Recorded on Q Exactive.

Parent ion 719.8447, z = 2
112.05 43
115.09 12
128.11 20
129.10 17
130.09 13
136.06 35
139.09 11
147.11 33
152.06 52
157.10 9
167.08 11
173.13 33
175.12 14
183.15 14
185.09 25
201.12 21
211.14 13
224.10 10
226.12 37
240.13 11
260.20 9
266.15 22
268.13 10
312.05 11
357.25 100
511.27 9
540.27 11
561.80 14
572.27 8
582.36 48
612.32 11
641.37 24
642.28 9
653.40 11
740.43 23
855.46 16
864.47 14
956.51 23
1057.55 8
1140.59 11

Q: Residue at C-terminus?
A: That is lysine (K).

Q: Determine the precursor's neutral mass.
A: Applying (m/z − 1.00728) × 2 yields 1437.675 Da.

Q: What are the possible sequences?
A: VTT[Phospho]TTDSAPQPLK
Confidence: 90%

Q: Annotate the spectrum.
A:
mz,ion
129.10,y1-H2O
130.09,y1-NH3
147.11,y1
173.13,a2
183.15,int PL-CO
201.12,b2
211.14,int PL
226.12,int PQ
260.20,y2
357.25,y3
582.36,y5
653.40,y6
740.43,y7
855.46,y8
956.51,y9
1057.55,y10
1140.59,y11-H3PO4

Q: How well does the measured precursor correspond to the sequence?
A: Theoretical m/z 719.8449; mass error -0.3 ppm.